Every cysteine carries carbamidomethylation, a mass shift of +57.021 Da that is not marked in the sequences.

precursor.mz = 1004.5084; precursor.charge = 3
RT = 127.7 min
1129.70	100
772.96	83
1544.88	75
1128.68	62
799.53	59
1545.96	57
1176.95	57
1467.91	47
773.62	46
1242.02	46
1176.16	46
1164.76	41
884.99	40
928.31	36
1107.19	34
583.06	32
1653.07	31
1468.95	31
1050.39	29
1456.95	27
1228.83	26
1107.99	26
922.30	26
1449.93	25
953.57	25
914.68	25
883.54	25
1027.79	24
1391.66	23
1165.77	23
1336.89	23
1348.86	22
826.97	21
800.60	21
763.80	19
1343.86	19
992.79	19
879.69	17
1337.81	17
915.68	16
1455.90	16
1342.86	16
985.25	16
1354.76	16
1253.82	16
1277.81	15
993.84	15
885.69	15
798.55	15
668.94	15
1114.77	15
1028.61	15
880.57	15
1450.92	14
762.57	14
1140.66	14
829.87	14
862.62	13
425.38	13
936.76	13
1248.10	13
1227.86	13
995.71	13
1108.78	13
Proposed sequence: MVEGLMHDLNITIPVAIHLDHGSSFEK[Label:13C(6)15N(2)] (0.99)
Mods: a heavy SILAC label on K27
Precursor error: -3.4 ppm
Cleavages seen: 17 of 26
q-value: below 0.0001
From protein: Fructose-bisphosphate aldolase (fba, P67477)
Protein positions: 66-92
Species: Staphylococcus aureus
Order taken from the database: M1-V2, G4-L5, M6-H7, L9-N10, P14-V15, H21-S23, S24-E26
What each peak is: y10^2+ at 583.06, y14^2+ at 772.96, b7 at 798.55, y7 at 799.53, y7 isotope at 800.60, y15^2+ at 829.87, y24^3+ at 884.99, y8 at 914.68, y8 isotope at 915.68, y17^2+ at 936.76, b26^3+ at 953.57, y9 at 1027.79, y9 isotope at 1028.61, y19^2+ at 1050.39, b20^2+ at 1107.19, b10 at 1140.66, y10 at 1164.76, y10 isotope at 1165.77, y22^2+ at 1242.02, b23^2+ at 1248.10, b11 at 1253.82, y11 at 1277.81, b12-18 at 1336.89, b12-18 isotope at 1337.81, y12 at 1348.86, b12 at 1354.76, y25^2+ at 1391.66, b13-18 at 1449.93, b13-18 isotope at 1450.92, b13 at 1467.91, b13 isotope at 1468.95, y14 at 1544.88, y14 isotope at 1545.96

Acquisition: Sample origin: Staphylococcus aureus subsp. aureus str. Newman. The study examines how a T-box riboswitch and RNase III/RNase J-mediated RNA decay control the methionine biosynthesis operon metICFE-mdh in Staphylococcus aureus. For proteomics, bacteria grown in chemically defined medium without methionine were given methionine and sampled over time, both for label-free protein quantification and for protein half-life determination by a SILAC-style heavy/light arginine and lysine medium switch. Enzyme used for proteolysis: trypsin. Dissociation method: CID. MS2 resolution: low (0.5 m/z tolerance).